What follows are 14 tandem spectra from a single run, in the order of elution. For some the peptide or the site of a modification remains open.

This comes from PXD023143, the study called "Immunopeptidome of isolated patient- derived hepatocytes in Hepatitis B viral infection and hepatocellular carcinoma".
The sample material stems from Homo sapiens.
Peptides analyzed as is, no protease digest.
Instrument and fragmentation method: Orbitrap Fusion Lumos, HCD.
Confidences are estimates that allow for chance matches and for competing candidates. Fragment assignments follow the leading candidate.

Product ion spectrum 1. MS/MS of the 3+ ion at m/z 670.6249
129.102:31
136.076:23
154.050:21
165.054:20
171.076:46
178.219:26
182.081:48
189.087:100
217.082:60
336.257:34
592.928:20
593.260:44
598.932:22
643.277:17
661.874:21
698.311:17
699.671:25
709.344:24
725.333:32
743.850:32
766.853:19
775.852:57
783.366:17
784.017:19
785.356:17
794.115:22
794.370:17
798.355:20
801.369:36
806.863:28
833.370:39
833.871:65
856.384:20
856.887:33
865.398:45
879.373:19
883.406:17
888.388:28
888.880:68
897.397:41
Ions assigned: y1 +Y (182.081); y12++ (725.333); y13++ +T (775.852); y14++ +D (833.370); y15++ +Q (897.397); b2 +SE (217.082); b15++ (879.373); y13-CH4SO++ (743.850); y13-H2O++ (766.853); y14-CH4SO++ (801.369); y15-CH4SO++ (865.398); y15-H2O++ (888.388); y15-NH3++ (888.880); a2 (189.087); Y immonium (136.076); y14++ isotope (833.871)
Ranked matches:
* SEQDTGQM[Oxidation]HRQKADEAY 0.90
From protein: Pyruvate carboxylase, mitochondrial (PC, P11498) | Residues: 68-84 | Organism: Homo sapiens | Neutral mass: 2008.853 Da | Residues whose order the peaks leave open: S1-E2, G6-E15

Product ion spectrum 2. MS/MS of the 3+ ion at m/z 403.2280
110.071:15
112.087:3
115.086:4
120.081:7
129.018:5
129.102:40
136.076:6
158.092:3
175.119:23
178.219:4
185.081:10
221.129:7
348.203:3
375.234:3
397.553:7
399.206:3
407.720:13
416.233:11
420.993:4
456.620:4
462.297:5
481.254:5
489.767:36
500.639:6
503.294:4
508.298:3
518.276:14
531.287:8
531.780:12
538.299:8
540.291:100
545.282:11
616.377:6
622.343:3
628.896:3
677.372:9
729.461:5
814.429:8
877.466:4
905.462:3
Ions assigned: y1 +R (175.119); y3 +TV (375.234); y4 +Y (538.299); y6++ +HR (416.233); y7++ +F (489.767); y8++ +T (540.291); y1-NH3 (158.092); y5-NH3 (677.372); y6-NH3 (814.429); y6-NH3++ (407.720); y7-NH3++ (481.254); y8-H2O++ (531.287); y8-NH3++ (531.780); p-NH3+++ (397.553); H immonium (110.071); R-NH3 immonium (112.087); F immonium (120.081); Y immonium (136.076)
Ranked matches:
* KTFHRYTVR 0.99
From protein: tRNA endonuclease ANKZF1 (ANKZF1, Q9H8Y5) | Residues: 231-239 | Organism: Homo sapiens | Neutral mass: 1206.662 Da | Residues whose order the peaks leave open: H4-R5, T7-V8

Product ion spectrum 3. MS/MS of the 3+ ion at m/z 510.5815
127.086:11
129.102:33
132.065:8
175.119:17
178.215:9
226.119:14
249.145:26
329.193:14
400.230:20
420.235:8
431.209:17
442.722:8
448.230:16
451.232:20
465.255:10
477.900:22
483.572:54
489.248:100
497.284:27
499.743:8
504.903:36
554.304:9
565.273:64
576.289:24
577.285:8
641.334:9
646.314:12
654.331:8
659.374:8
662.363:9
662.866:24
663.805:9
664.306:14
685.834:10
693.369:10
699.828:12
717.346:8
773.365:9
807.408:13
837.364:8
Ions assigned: y1 +R (175.119); y3 +FE (451.232); y3++ (226.119); y4 +N (565.273); y5 +K (693.369); y6 +N (807.408); b3 +RQY (448.230); b4 +Q (576.289); b6 +M[Oxidation]N (837.364); b3-NH3 (431.209); b6-CH4SO (773.365); a3 (420.235); p-CH4SO+++ (489.248); p-NH3+++ (504.903)
Ranked matches:
* RQYQM[Oxidation]NKNFER 0.99
From protein: IQ motif and SEC7 domain-containing protein 1 (IQSEC1, Q6DN90) | Residues: 146-156 | Organism: Homo sapiens | Neutral mass: 1528.723 Da | Residues whose order the peaks leave open: R1-Y3, F9-E10

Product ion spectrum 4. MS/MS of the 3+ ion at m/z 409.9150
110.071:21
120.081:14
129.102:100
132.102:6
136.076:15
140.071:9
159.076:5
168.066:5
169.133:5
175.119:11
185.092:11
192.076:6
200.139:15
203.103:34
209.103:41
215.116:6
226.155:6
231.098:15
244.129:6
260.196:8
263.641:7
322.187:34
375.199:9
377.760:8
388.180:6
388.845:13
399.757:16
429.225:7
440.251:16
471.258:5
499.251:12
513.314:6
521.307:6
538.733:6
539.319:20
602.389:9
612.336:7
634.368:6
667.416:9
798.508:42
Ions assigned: y1 +L (132.102); y2 +K (260.196); y5 +DKV (602.389); y7 +PV (798.508); y7++ (399.757); b2 +TE (231.098); a2 (203.103); internal KPVD (440.251); internal PVDKV (539.319); internal PVDKVK (667.416)
Ranked matches:
* TEAKPVDKVKL 0.95
From protein: Large ribosomal subunit protein bL12m (MRPL12, P52815) | Residues: 135-145 | Organism: Homo sapiens | Neutral mass: 1226.723 Da | Residues whose order the peaks leave open: T1-E2, A3-K4, P5-V6, D7-V9

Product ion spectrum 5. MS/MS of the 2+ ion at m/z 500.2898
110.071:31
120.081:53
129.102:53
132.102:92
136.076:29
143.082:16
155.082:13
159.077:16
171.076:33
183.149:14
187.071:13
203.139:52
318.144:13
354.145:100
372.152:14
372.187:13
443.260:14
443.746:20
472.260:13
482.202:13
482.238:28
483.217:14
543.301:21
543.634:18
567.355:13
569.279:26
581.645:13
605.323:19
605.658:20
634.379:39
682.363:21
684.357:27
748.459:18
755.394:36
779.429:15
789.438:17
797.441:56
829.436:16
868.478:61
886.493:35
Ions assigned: y1 +L (132.102); y2 +A (203.139); y7 (789.438); y8 +P (886.493); y8++ (443.746); b5 (567.355); b7 +TE (797.441); b8 +A (868.478); b7-H2O (779.429); a2 (183.149); internal PKVETE (684.357)
Ranked matches:
* LPKVETEAL 0.90
From protein: Nuclear receptor subfamily 5 group A member 2 (NR5A2, O00482) | Residues: 42-50 | Organism: Homo sapiens | Neutral mass: 998.565 Da | Residues whose order the peaks leave open: K3-E5, T6-E7

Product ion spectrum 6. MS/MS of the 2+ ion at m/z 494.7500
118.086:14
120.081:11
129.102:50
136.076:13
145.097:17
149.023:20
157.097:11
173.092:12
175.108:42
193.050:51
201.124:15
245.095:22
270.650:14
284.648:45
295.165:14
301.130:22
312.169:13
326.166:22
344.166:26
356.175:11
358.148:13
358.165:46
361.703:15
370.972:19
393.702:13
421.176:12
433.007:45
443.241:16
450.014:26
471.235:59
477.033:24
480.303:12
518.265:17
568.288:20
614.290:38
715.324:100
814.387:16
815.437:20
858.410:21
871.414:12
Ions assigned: y1 +V (118.086); y2 +G (175.108); y5 +PM[Oxidation]V (518.265); b2 +YH (301.130); b3 +G (358.148); b4 +I (471.235); b5 +P (568.288); b5++ (284.648); b6 +M[Oxidation] (715.324); b6++ (358.165); b7 +V (814.387); b8 +G (871.414); y2-H2O (157.097); a4 (443.241); internal PM[Oxidation] (245.095); internal PM[Oxidation]V (344.166); Y immonium (136.076)
Ranked matches:
* YHGIPM[Oxidation]VGV 0.99
From protein: UDP-glucuronosyltransferase 2B4 (UGT2B4, P06133) | Residues: 385-393 | Organism: Homo sapiens | Neutral mass: 987.485 Da | Residues whose order the peaks leave open: Y1-H2

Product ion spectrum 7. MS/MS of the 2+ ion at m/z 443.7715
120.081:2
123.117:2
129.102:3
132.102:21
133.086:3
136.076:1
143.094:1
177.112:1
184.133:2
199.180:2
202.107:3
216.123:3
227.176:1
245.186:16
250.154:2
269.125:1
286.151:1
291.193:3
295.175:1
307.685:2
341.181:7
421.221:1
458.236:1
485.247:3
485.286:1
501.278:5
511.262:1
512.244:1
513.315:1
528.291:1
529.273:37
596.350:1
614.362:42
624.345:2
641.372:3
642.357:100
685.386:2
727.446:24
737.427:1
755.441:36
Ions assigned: y1 +L (132.102); y2 +L (245.186); b2 +ER (286.151); b4 +AT (458.236); b5 +A (529.273); b6 +I (642.357); b7 +L (755.441); y2-H2O (227.176); b2-NH3 (269.125); b5-H2O (511.262); b5-NH3 (512.244); b6-H2O (624.345); b7-H2O (737.427); a5 (501.278); a6 (614.362); a7 (727.446)
Ranked matches:
* ERATAILL 0.95
From protein: Sterol regulatory element-binding protein 2 (SREBF2, Q12772) | Residues: 1079-1086 | Organism: Homo sapiens | Neutral mass: 885.528 Da | Residues whose order the peaks leave open: E1-R2, A3-T4

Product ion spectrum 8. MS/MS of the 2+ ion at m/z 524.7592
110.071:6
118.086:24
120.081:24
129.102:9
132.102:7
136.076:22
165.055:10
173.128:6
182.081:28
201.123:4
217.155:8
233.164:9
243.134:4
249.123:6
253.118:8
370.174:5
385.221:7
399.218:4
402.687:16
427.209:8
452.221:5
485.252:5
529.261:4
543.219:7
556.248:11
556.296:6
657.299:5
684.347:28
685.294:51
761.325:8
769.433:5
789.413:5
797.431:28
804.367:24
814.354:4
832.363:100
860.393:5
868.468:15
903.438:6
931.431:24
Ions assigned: y1 +V (118.086); y2 +V (217.155); b4 (427.209); b5 +E (556.248); b6 +E (685.294); b7 +F (832.363); b8 +V (931.431); b7-H2O (814.354); a6 (657.299); a7 (804.367); a8 (903.438); internal FHEE (543.219); H immonium (110.071); F immonium (120.081)
Ranked matches:
* AAFHEEFVV 0.95
From protein: RNA-binding protein FXR1 (FXR1, P51114) | Residues: 217-225 | Organism: Homo sapiens | Neutral mass: 1047.504 Da | Residues whose order the peaks leave open: A1-H4
Probable co-eluting peptide: SLFHAQLAY, 2+, precursor 525.27. Ions: y1 (182.081); b2 (201.123); y2 (253.118); b4 (485.252); b6 (684.347); b7 (797.431); b8 (868.468)

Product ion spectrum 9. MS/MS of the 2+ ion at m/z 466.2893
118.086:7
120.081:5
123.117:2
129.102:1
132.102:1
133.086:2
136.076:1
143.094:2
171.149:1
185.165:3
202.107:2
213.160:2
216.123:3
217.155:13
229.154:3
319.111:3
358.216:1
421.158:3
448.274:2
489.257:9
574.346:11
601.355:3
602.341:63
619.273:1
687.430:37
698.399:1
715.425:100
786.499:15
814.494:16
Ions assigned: y1 +V (118.086); y2 +V (217.155); b5 (489.257); b6 +I (602.341); b7 +L (715.425); b7++ (358.216); b8 +V (814.494); b7-NH3 (698.399); a6 (574.346); a7 (687.430); a8 (786.499); internal LV-CO (185.165); internal LV (213.160); F immonium (120.081)
Ranked matches:
* RAFGGILVV 0.90
From protein: Two pore channel protein 2 (TPCN2, Q8NHX9) | Residues: 580-588 | Organism: Homo sapiens | Neutral mass: 930.564 Da | Residues whose order the peaks leave open: R1-G5

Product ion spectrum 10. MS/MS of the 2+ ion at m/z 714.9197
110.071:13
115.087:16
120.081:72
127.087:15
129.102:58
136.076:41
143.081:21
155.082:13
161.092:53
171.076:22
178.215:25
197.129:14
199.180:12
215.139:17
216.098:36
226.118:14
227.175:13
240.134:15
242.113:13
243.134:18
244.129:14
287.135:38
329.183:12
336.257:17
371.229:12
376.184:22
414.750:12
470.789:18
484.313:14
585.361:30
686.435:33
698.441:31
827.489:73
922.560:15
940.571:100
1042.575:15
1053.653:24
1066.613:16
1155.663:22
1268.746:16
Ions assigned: y2 +AA (161.092); y5 +SGA (376.184); b2 +IT (215.139); b5 +KEL (585.361); b6 +I (698.441); b7 +E (827.489); b8 +I (940.571); b8++ (470.789); b9 +I (1053.653); b12 +SGA (1268.746); y2-H2O (143.081); b2-H2O (197.129); b8-H2O (922.560); internal SGA (216.098); internal SGAA (287.135); internal ISGA (329.183); internal KEL (371.229); internal KELI (484.313)
Ranked matches:
* ITKELIEIISGAAA 0.99
From protein: ATP synthase F(1) complex subunit gamma, mitochondrial (ATP5F1C, P36542) | Residues: 283-296 | Organism: Homo sapiens | Neutral mass: 1427.825 Da | Residues whose order the peaks leave open: I1-T2, K3-L5, S10-A12

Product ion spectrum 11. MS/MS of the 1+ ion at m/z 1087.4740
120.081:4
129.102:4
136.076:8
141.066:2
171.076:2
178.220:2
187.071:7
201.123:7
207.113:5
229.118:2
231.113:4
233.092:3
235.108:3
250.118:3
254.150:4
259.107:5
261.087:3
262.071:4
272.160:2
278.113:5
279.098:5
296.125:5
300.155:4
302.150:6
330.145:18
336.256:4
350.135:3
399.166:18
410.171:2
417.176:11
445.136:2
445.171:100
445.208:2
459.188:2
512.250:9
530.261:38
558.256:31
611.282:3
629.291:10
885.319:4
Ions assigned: y2 +NY (296.125); y3 +Y (459.188); b2 +[Gln->pyro-Glu]-QF (259.107); b3 +A (330.145); b4 +D (445.171); b5 +I (558.256); b6 +A (629.291); y2-H2O (278.113); b6-H2O (611.282); a2 (231.113); a3 (302.150); a4 (417.176); a5 (530.261); internal AD (187.071); internal DI-CO (201.123); internal AY-CO (207.113); internal DI (229.118); internal AY (235.108); internal ADI (300.155); F immonium (120.081); Y immonium (136.076)
Ranked matches:
* [Gln->pyro-Glu]-QFADIAYNY 0.99
From protein: Phenylalanine-4-hydroxylase (PAH, P00439) | Residues: 160-168 | Organism: Homo sapiens | Neutral mass: 1086.467 Da | Residues whose order the peaks leave open: Q1-F2, N8-Y9

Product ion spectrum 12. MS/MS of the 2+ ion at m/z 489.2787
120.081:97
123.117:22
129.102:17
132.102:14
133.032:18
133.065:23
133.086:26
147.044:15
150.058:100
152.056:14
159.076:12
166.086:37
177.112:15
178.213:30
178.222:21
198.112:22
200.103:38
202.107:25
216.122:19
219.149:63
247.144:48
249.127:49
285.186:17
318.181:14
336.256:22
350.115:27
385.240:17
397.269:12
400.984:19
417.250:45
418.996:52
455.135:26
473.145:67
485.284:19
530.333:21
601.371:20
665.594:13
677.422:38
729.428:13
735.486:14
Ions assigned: y1 +M (150.058); y2 +V (249.127); b2 +FV (247.144); b4 +IG (417.250); b5 +I (530.333); b6 +A (601.371); b7 +Q (729.428); a2 (219.149); F immonium (120.081)
Ranked matches:
* FVIGIAQVM 0.99
From protein: Cholesterol transporter ABCA5 (ABCA5, Q8WWZ7) | Residues: 367-375 | Organism: Homo sapiens | Neutral mass: 976.543 Da | Residues whose order the peaks leave open: F1-V2, I3-G4

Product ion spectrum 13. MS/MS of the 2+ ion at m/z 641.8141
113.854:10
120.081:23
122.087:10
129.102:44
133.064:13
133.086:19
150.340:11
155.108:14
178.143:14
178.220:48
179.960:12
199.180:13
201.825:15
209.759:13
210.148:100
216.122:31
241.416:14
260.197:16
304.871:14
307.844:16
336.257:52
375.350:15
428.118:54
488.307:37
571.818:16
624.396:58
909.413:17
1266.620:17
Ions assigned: no assignments
Ranked matches: no peptide assigned
Neutral mass: 1281.614 Da

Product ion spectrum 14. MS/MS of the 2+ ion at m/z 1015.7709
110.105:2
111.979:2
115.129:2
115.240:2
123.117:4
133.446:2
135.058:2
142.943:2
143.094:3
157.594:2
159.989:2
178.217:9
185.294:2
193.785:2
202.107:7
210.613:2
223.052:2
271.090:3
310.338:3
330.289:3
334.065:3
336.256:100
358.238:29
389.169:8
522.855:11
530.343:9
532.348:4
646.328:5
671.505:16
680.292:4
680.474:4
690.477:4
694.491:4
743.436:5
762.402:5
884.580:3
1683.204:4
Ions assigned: no assignments
Ranked matches: no peptide assigned
Neutral mass: 2029.527 Da